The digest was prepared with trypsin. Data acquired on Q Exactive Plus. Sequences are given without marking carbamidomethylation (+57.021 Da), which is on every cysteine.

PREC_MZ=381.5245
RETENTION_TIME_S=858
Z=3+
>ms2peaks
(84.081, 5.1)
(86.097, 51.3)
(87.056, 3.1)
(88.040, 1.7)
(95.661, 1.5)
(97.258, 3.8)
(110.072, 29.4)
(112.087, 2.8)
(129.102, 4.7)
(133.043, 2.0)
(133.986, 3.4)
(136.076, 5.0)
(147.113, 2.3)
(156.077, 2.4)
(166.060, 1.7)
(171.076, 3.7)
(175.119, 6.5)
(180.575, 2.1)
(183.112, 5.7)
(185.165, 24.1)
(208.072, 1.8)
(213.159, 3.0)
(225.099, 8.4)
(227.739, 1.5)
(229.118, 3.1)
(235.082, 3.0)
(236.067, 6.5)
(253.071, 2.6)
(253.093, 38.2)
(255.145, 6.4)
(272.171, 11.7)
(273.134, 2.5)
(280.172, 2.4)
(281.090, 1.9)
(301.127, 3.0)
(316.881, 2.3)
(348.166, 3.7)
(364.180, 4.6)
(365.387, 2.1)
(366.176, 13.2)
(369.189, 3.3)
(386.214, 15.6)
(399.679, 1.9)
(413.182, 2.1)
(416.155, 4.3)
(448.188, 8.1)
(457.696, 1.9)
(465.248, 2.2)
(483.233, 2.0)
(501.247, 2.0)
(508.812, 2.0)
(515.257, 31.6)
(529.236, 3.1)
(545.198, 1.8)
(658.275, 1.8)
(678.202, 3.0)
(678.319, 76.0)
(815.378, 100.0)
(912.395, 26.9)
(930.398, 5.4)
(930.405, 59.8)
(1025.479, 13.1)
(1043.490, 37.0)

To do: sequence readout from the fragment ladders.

The precursor at m/z 381.5245, charge 3+, has a neutral mass of 1141.552 Da.

y-ion series, C-terminus onward, starting at 19.018 (water plus a proton):
y1 175.119: +156.101 = R
y2 272.171: +97.052 = P
y3 386.214: +114.043 = N
y4 515.257: +129.043 = E
y5 678.319: +163.062 = Y
y6 815.378: +137.059 = H
y7 930.405: +115.027 = D
y8 1043.490: +113.085 = L/I
Interval from the last y ion to the full peptide (MH+): 99.07 = V

We read the b series from the N-terminus, starting from a proton (1.007):
b2 213.159: +212.152 = possibly L/I + V
b4 465.248: +252.089 = possibly D + H

It matches VIDHYENPR, which is 1141.552 Da by calculation. Note that the steps do not separate L from I.

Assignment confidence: 99%
Peaks accounted for: y1 at 175.12, y2 at 272.17, y3 at 386.21, y4 at 515.26, y5 at 678.32, y6 at 815.38, y7 at 930.41, y8 at 1043.49, b2 at 213.16, b4 at 465.25, y2-NH3 at 255.15, y3-NH3 at 369.19, y6-NH3^2+ at 399.68, y7-H2O at 912.40, y8-H2O at 1025.48, a2 at 185.17, int. DH-CO at 225.10, int. ID at 229.12, int. DH at 253.09, int. HY-CO at 273.13, int. HY at 301.13, int. IDH at 366.18, int. DHY at 416.16, int. IDHY at 529.24, int. DHYE at 545.20, immonium L/I at 86.10, immonium N at 87.06, immonium D at 88.04, immonium H at 110.07, immonium R-NH3 at 112.09, immonium Y at 136.08